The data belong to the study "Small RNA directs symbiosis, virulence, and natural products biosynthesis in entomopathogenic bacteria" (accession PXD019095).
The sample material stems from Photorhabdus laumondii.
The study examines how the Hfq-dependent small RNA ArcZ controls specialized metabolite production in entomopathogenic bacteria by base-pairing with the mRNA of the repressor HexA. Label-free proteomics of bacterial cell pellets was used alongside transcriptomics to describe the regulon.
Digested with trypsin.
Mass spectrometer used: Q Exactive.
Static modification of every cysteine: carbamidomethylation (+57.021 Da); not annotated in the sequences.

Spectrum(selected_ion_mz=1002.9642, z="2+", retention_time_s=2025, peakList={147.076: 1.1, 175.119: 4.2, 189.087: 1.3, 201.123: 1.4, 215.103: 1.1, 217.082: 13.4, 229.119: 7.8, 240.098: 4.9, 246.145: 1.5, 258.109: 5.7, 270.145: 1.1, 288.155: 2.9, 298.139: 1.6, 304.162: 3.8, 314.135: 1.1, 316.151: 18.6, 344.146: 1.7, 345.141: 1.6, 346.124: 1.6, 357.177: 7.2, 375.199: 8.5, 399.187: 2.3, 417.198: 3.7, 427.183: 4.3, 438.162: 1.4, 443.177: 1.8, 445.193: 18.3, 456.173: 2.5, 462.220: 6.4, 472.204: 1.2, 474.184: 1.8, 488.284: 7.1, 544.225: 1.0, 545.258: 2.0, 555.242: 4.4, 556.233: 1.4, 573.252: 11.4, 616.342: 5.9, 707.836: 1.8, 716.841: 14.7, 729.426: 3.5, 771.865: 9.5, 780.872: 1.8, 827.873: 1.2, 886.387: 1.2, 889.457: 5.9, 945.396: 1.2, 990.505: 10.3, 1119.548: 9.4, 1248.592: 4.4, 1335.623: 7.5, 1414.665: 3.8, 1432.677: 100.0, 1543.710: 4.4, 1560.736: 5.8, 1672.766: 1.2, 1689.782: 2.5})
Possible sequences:
1) TDVEQPSEETCLQLAER	high, 99%
Modified residues: only the fixed ones; Calculated mass: 2003.9106 Da; Mass error: +1.6 ppm; Explained intensity: 93%; Observed mass: 2003.914 Da; Order not shown by the fragments: T1-D2
Identified fragments: 1432.677 [y12], 316.151 [b3], 445.193 [b4], 716.841 [y12(2+)], 217.082 [b2], 573.252 [b5], 990.505 [y8], 771.865 [y13-18(2+)], 1119.548 [y9], 375.199 [y3], 229.119 [VE internal], 1335.623 [y11], 357.177 [VEQ internal], 488.284 [y4], 616.342 [y5], 889.457 [y7], 1560.736 [y13], 258.109 [EQ internal], 240.098 [EQ-18 internal], 555.242 [b5-18], 1248.592 [y10], 1543.710 [y13-17], 427.183 [b4-18], 175.119 [y1], 1414.665 [y12-18], 304.162 [y2], 417.198 [a4], 729.426 [y6], 288.155 [a3], 1689.782 [y14], 545.258 [a5], 443.177 [PSEE internal], 707.836 [y12-18(2+)], 780.872 [y13(2+)], 344.146 [DVE internal], 298.139 [b3-18], 346.124 [SEE internal], 201.123 [VE-28 internal], 189.087 [a2], 472.204 [DVEQ internal], 886.387 [b8], 314.135 [PSE internal], 215.103 [DV internal], 544.225 [PSEET internal]